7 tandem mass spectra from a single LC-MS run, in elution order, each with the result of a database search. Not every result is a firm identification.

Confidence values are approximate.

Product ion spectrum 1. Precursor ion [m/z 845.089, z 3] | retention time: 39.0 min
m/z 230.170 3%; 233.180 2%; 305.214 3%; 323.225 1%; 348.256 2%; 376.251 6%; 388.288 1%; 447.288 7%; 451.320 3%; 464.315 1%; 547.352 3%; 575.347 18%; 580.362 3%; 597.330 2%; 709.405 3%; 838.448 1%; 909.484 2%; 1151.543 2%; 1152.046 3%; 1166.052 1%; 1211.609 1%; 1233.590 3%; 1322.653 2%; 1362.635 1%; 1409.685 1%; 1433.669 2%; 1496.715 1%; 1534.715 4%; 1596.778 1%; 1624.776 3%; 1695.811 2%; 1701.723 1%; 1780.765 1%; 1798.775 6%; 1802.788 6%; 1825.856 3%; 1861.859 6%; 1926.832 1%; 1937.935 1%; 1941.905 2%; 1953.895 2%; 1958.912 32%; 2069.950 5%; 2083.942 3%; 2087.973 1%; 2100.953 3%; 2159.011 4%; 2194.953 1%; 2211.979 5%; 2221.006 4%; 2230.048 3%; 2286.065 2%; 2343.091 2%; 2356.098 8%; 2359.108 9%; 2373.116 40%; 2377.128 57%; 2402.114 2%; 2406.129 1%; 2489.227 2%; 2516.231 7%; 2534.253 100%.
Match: [+304.2071]-AAQPPTETAESSQAEEEK[+304.2071] with a sodium ion in place of a proton (+21.982 Da) (unlocalised) 90%
Identified fragments: [(305.214, "whole tag"), (348.256, "a1"), (376.251, "b1"), (447.288, "b2"), (451.320, "y1"), (547.352, "a3"), (575.347, "b3"), (580.362, "y2"), (709.405, "y3"), (838.448, "y4"), (909.484, "y5"), (1211.609, "y8"), (1322.653, "b10"), (1362.635, "y9"), (1409.685, "b11"), (1433.669, "y10"), (1496.715, "b12"), (1534.715, "y11"), (1596.778, "a13"), (1624.776, "b13"), (1695.811, "b14"), (1861.859, "y14"), (1953.895, "b16"), (1958.912, "y15"), (2069.950, "y16-NH3")]

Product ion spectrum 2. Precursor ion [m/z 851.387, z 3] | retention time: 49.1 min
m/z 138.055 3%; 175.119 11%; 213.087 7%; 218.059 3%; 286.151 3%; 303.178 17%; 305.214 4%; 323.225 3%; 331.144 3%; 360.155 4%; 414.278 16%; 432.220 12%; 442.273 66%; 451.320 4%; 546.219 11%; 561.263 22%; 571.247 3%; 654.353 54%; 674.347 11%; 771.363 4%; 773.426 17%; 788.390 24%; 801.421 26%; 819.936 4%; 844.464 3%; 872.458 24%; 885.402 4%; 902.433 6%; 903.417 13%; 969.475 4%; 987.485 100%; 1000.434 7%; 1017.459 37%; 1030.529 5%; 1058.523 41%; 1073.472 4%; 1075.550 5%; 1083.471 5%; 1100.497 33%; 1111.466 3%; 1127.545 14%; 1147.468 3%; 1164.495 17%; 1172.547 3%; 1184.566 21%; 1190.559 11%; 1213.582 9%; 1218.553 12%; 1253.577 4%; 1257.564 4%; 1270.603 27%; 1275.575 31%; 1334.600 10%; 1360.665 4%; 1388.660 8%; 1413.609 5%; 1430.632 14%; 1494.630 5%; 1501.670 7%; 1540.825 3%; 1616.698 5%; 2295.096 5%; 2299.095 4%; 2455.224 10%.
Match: [+304.2071]-HPDFADAC[+57.0215]GLM[+15.9949]N[+0.9840]NNIEEQR 65%; [+304.2071]-HPDFADAC[+57.0215]GLM[+15.9949]NN[+0.9840]NIEEQR 35%
Same sequence; the site is what is uncertain.
Identified fragments (first sequence): [(175.119, "y1"), (213.087, "internal-PD"), (218.059, "internal-C[+57.0215]G"), (286.151, "y2-NH3"), (303.178, "y2"), (305.214, "whole tag"), (331.144, "internal-C[+57.0215]GL"), (360.155, "internal-PDF"), (414.278, "a1"), (432.220, "y3"), (442.273, "b1"), (546.219, "internal-PDFAD"), (561.263, "y4"), (654.353, "b3"), (674.347, "y5"), (771.363, "y6-NH3"), (773.426, "a4"), (788.390, "y6"), (801.421, "b4"), (844.464, "a5"), (872.458, "b5"), (885.402, "y7-NH3"), (902.433, "y7"), (969.475, "b6-H2O"), (987.485, "b6"), (1000.434, "y8-NH3"), (1017.459, "y8"), (1030.529, "a7"), (1058.523, "b7"), (1100.497, "y9-CH4SO"), (1147.468, "y9-NH3"), (1164.495, "y9"), (1190.559, "a8"), (1213.582, "y10-CH4SO"), (1218.553, "b8"), (1257.564, "b9-H2O"), (1270.603, "y11-CH4SO"), (1275.575, "b9"), (1334.600, "y11"), (1360.665, "a10"), (1388.660, "b10"), (1430.632, "y12-CH4SO"), (1494.630, "y12"), (1501.670, "y13-CH4SO"), (1616.698, "y14-CH4SO")]

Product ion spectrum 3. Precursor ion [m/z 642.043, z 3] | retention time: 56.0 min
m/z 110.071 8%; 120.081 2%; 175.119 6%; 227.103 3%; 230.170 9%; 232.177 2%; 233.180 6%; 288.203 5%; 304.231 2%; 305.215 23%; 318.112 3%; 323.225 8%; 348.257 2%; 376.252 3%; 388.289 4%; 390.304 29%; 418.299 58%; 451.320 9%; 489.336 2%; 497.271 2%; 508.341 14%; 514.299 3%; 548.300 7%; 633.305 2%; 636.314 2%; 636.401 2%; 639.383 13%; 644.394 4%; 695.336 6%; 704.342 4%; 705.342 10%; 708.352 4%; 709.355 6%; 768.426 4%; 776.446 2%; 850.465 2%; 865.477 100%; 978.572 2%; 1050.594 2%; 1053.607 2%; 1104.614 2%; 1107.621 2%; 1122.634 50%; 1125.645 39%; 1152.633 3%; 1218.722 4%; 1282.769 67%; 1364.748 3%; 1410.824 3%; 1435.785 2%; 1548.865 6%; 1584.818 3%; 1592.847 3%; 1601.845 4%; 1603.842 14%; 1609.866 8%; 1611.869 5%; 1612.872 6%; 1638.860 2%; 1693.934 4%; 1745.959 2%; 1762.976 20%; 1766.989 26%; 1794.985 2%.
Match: [+304.2071]-ALASEW[+15.9949]K[+304.2071]PEIR 40%
Identified fragments: [(175.119, "y1"), (288.203, "y2"), (305.215, "whole tag"), (348.257, "a1"), (376.252, "b1"), (489.336, "b2"), (497.271, "y4-NH3"), (514.299, "y4"), (776.446, "b5"), (1364.748, "y8"), (1410.824, "b7"), (1435.785, "y9"), (1548.865, "y10")]

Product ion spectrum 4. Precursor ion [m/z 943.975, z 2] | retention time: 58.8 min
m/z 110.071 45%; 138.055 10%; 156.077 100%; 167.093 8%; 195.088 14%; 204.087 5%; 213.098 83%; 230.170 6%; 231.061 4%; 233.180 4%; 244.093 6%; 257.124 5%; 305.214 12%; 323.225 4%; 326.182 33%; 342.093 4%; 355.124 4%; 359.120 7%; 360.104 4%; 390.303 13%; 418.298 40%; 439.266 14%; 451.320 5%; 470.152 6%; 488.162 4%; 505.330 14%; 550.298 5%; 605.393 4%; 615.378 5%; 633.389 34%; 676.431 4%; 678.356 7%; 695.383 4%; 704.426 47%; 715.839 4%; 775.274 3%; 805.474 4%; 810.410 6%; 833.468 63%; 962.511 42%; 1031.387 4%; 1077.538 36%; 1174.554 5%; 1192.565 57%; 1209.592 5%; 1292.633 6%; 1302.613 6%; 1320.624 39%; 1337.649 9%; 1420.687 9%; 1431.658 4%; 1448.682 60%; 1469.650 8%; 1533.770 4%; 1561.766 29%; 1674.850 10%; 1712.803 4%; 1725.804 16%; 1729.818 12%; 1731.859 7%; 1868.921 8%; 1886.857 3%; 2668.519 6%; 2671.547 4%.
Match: [+304.2071]-ISQAEEDDQQLLGH 99%
Modifications: a TMTpro tag on the N-terminus; Calculated mass: 1885.9342 Da; Backbone bonds with an ion: 13 of 13; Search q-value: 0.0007
Identified fragments: [(110.071, "imm(H)"), (156.077, "y1"), (195.088, "y2-H2O"), (213.098, "y2"), (231.061, "internal-DD"), (244.093, "internal-DQ"), (257.124, "internal-QQ"), (305.214, "whole tag"), (326.182, "y3"), (342.093, "internal-EDD-H2O"), (359.120, "internal-DDQ"), (360.104, "internal-EDD"), (390.303, "a1"), (418.298, "b1"), (439.266, "y4"), (488.162, "internal-EDDQ"), (505.330, "b2"), (550.298, "y5-NH3"), (605.393, "a3"), (615.378, "b3-H2O"), (633.389, "b3"), (676.431, "a4"), (678.356, "y6-NH3"), (695.383, "y6"), (704.426, "b4"), (805.474, "a5"), (810.410, "y7"), (833.468, "b5"), (962.511, "b6"), (1077.538, "b7"), (1174.554, "b8-H2O"), (1192.565, "b8"), (1292.633, "a9"), (1302.613, "b9-H2O"), (1320.624, "b9"), (1420.687, "a10"), (1431.658, "b10-NH3"), (1448.682, "b10"), (1469.650, "y13"), (1533.770, "a11"), (1561.766, "b11"), (1674.850, "b12"), (1731.859, "b13")]

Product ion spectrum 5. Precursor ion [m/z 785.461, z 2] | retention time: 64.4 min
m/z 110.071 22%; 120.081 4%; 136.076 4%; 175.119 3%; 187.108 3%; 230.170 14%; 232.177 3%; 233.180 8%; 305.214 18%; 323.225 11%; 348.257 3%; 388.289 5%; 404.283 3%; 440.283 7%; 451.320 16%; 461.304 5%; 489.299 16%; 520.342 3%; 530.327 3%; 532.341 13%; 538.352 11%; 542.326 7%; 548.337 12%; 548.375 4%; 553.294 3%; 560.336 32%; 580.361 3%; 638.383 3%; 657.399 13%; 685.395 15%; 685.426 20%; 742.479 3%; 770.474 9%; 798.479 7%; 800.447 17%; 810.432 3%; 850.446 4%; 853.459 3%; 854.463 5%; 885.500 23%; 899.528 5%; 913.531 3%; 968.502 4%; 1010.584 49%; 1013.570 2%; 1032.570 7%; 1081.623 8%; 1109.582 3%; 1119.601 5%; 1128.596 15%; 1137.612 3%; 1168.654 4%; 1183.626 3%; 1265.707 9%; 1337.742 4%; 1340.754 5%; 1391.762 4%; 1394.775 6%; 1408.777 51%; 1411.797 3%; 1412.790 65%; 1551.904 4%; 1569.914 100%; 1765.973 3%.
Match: [+304.2071]-PSAPIDFSK[+304.2071] 99%
Modifications: a TMTpro tag on the N-terminus and a TMTpro tag on K9; Calculated mass: 1568.9059 Da; Backbone bonds with an ion: 8 of 8; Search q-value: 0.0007
Identified fragments: [(120.081, "imm(F)"), (305.214, "whole tag"), (451.320, "y1"), (461.304, "a2"), (489.299, "b2"), (520.342, "y2-H2O"), (532.341, "a3"), (538.352, "y2"), (542.326, "b3-H2O"), (560.336, "b3"), (685.426, "y3"), (742.479, "a5"), (770.474, "b5"), (800.447, "y4"), (885.500, "b6"), (913.531, "y5"), (1010.584, "y6"), (1032.570, "b7"), (1081.623, "y7"), (1119.601, "b8"), (1168.654, "y8"), (1569.914, "parent")]

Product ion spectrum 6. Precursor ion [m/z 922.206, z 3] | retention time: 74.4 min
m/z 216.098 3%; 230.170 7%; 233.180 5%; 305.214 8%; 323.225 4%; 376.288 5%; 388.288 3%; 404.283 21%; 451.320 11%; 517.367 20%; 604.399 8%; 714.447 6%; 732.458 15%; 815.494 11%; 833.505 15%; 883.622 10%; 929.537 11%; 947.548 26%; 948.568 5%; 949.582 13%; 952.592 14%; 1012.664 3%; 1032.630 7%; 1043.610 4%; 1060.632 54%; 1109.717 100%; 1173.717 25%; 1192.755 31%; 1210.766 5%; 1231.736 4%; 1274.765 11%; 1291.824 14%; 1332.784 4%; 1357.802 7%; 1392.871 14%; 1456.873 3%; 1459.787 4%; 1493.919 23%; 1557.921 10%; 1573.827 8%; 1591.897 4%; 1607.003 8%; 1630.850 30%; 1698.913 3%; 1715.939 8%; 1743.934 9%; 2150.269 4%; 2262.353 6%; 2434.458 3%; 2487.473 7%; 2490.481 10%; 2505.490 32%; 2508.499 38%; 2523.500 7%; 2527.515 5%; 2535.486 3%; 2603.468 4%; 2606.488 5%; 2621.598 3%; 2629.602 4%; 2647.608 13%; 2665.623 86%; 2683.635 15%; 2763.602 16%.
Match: [+304.2071]-VISQTNLITTVT[+79.9663]PEK[+304.2071]K[+304.2071] 85%; [+304.2071]-VISQTNLITT[+79.9663]VTPEK[+304.2071]K[+304.2071] 10%
Same sequence; the site is what is uncertain.
Modifications: a TMTpro tag on the N-terminus, phosphorylation on T12, a TMTpro tag on K15 and a TMTpro tag on K16; Calculated mass: 2763.5969 Da; Backbone bonds with an ion: 13 of 15; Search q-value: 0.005
Identified fragments (first sequence): [(216.098, "internal-SQ"), (305.214, "whole tag"), (376.288, "a1"), (404.283, "b1"), (451.320, "y1"), (517.367, "b2"), (604.399, "b3"), (714.447, "b4-H2O"), (732.458, "b4"), (815.494, "b5-H2O"), (833.505, "b5"), (883.622, "y2"), (929.537, "b6-H2O"), (947.548, "b6"), (1012.664, "y3"), (1043.610, "b7-NH3"), (1060.632, "b7"), (1109.717, "y4"), (1173.717, "b8"), (1192.755, "y5-H3PO4"), (1274.765, "b9"), (1291.824, "y6-H3PO4"), (1357.802, "b10-H2O"), (1392.871, "y7-H3PO4"), (1456.873, "b11-H2O"), (1493.919, "y8-H3PO4"), (1557.921, "b12-H3PO4"), (1591.897, "y8"), (1607.003, "y9-H3PO4"), (2150.269, "y14-H3PO4")]

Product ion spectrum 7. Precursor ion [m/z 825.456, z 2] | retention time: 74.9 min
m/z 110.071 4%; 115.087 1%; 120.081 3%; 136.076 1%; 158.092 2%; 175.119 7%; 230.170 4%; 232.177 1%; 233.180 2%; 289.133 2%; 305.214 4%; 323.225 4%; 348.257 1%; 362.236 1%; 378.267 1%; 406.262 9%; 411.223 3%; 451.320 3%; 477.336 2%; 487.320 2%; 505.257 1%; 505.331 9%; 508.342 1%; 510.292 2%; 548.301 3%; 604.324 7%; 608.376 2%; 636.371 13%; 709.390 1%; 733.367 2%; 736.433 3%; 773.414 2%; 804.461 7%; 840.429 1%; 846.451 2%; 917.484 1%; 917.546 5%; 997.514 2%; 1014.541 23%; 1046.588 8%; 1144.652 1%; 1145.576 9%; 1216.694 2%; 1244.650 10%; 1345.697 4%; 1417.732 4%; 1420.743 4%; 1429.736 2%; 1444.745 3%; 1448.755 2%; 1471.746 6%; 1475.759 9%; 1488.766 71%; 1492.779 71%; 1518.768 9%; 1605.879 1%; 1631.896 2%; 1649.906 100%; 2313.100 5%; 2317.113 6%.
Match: [+304.2071]-TVMPALEVAQMR 99%
Modifications: a TMTpro tag on the N-terminus; Calculated mass: 1648.8965 Da; Backbone bonds with an ion: 10 of 11; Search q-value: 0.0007
Identified fragments: [(158.092, "y1-NH3"), (175.119, "y1"), (289.133, "y2-NH3"), (305.214, "whole tag"), (378.267, "a1"), (406.262, "b1"), (411.223, "internal-PALE"), (477.336, "a2"), (487.320, "b2-H2O"), (505.257, "y4"), (505.331, "b2"), (510.292, "internal-PALEV"), (604.324, "y5"), (608.376, "a3"), (636.371, "b3"), (733.367, "y6"), (804.461, "b5"), (846.451, "y7"), (917.484, "y8"), (917.546, "b6"), (997.514, "y9-NH3"), (1014.541, "y9"), (1046.588, "b7"), (1145.576, "y10"), (1216.694, "b9"), (1244.650, "y11"), (1649.906, "parent")]

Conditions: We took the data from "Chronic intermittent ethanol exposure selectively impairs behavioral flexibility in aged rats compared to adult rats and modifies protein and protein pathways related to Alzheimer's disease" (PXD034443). The sample is from Rattus norvegicus. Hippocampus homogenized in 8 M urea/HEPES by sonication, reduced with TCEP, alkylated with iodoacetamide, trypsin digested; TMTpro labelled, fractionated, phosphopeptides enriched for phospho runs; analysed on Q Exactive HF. Conditions of this sample: material: hippocampus; time: aged (70 weeks old at start); tmt mix: ethanol gavage and water gavage rats; fraction: 8. The proteins had been digested by trypsin. The instrument used was Q Exactive HF.